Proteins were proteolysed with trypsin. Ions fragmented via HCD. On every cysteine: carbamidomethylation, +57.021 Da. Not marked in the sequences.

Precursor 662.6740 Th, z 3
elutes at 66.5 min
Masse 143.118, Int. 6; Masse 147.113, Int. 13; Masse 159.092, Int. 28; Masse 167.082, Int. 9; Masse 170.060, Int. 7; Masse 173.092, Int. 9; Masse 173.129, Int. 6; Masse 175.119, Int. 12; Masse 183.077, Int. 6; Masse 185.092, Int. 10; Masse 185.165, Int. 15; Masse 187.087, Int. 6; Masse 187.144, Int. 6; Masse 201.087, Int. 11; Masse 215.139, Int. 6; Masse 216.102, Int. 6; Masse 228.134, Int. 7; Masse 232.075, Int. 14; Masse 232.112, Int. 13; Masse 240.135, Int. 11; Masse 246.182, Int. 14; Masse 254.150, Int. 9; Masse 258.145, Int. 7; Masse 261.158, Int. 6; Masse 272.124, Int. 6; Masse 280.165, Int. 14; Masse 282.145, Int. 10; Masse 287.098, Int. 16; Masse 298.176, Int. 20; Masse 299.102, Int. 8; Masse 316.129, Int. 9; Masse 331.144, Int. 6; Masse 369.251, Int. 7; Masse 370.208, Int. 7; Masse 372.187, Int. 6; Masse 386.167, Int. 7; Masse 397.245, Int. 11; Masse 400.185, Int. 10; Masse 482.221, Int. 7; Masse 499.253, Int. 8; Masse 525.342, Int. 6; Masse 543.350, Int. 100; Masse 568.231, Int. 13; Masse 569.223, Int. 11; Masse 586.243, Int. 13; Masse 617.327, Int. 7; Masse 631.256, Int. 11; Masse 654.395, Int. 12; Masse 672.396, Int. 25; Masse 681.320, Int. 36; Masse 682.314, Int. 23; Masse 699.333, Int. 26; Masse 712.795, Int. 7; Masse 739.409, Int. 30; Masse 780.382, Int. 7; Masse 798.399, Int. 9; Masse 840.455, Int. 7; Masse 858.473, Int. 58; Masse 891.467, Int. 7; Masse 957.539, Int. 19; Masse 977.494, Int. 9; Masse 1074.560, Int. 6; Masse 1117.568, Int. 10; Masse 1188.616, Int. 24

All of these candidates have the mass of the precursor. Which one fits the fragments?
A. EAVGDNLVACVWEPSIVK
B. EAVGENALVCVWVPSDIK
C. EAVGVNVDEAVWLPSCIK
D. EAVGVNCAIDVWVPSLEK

A, peptide EAVGDNLVACVWEPSIVK. b and y ions matched to peaks: 12 for A, 2 for B, 2 for C and 5 for D.

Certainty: very strong
Annotated peaks: 147.113 (y1), 246.182 (y2), 543.350 (y5), 672.396 (y6), 858.473 (y7), 957.539 (y8), 1117.568 (y9), 1188.616 (y10), 201.087 (b2), 586.243 (b6), 699.333 (b7), 798.399 (b8), 215.139 (y4-NH3^2+), 525.342 (y5-H2O), 840.455 (y7-H2O), 183.077 (b2-H2O), 282.145 (b3-H2O), 568.231 (b6-H2O), 569.223 (b6-NH3), 681.320 (b7-H2O), 780.382 (b8-H2O), 173.092 (a2), 167.082 (internal PS-H2O), 185.092 (internal PS), 228.134 (internal NL), 232.075 (internal AC), 272.124 (internal VGD), 280.165 (internal PSI-H2O), 287.098 (internal GDN), 298.176 (internal PSI), 316.129 (internal WE), 331.144 (internal VAC), 386.167 (internal VGDN), 397.245 (internal PSIV), 400.185 (internal GDNL), 159.092 (immonium W)